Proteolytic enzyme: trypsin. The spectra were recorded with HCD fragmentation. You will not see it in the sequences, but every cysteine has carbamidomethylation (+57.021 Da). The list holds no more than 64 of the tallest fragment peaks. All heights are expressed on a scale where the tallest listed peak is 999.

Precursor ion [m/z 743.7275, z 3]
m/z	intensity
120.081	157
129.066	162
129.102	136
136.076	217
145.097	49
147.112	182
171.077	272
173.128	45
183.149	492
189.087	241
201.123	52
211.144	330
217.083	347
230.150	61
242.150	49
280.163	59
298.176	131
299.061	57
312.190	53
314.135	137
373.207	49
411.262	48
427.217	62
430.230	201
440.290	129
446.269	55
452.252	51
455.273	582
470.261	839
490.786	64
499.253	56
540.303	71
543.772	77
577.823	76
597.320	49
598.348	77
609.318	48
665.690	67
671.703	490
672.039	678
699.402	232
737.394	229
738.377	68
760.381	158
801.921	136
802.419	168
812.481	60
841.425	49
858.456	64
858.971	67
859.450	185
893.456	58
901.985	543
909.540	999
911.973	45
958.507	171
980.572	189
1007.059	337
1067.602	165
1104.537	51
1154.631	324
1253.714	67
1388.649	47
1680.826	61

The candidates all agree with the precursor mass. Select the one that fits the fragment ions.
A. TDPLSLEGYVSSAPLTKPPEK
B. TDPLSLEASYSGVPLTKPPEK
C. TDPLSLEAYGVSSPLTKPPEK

Which one? A, TDPLSLEGYVSSAPLTKPPEK. b and y ions that find a matching peak: 23 for A, 17 for B and 17 for C.

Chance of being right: 99%
Annotation:
- y1-H2O+, 129.102
- Y immonium, 136.076
- y1+, 147.112
- internal-LS-CO, 173.128
- internal-PL-CO, 183.149
- a2+, 189.087
- internal-LS, 201.123
- internal-PL, 211.144
- b2+, 217.083
- internal-TK, 230.150
- internal-PLS-H2O, 280.163
- internal-PLS, 298.176
- internal-PLT, 312.190
- b3+, 314.135
- y3+, 373.207
- internal-PLSL, 411.262
- b4+, 427.217
- y8-H2O++, 446.269
- y4-H2O+, 452.252
- y8++, 455.273
- y4+, 470.261
- y9++, 490.786
- internal-PLSLE, 540.303
- y11++, 577.823
- internal-PLSLEG, 597.320
- y5+, 598.348
- b6-H2O+, 609.318
- y19+++, 671.703
- y19+++ M+1, 672.039
- y6+, 699.402
- y14++, 737.394
- b7-H2O+, 738.377
- y15++, 801.921
- y15++ M+1, 802.419
- y7+, 812.481
- y16++, 858.456
- y17-NH3++, 893.456
- y17++, 901.985
- y8+, 909.540
- y18++, 958.507
- y9+, 980.572
- y19++, 1007.059
- y10+, 1067.602
- y11+, 1154.631
- y12+, 1253.714